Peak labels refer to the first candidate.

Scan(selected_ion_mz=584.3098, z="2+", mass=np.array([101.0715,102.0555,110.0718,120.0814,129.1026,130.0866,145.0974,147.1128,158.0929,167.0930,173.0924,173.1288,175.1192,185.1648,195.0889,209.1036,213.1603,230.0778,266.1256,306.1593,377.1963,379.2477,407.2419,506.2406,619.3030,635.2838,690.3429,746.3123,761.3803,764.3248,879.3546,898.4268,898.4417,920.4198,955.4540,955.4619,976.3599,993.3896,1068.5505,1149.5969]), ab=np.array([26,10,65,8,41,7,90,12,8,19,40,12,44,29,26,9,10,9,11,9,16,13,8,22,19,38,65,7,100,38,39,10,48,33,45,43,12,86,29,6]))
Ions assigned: y1 +R (175.1192), y5 (619.3030), y6 +A (690.3429), y7 +A (761.3803), y8 +H (898.4417), y9 +G (955.4619), y10 +L (1068.5505), b2 +VL (213.1603), b4 +GH (407.2419), y1-17 (158.0929), a2 (185.1648), a4 (379.2477), internal GH-28 (167.0930), internal GH (195.0889), internal HA (209.1036), internal GHA (266.1256), E immonium (102.0555), H immonium (110.0718)
Assignment: VLGHAASEVER
Match confidence: almost certain
Mods: none; Molecular formula: C49H82N16O17; Calculated monoisotopic mass: 1166.6044 Da; Precursor mass error: +0.6 ppm; Share of listed intensity explained: 48%; Cleavages seen: 7 of 10; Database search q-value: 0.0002; Neutral mass: 1166.605 Da; Order not shown by the fragments: S7-E10

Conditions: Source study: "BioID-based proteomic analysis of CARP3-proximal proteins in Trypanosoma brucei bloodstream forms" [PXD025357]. The sample was sourced from Trypanosoma brucei. Recorded for this sample: material: cells; time: bloodstream form. The digestion used trypsin. Instrument: Q Exactive. Where isotope peaks gave a fragment's charge, it was converted to its singly charged m/z.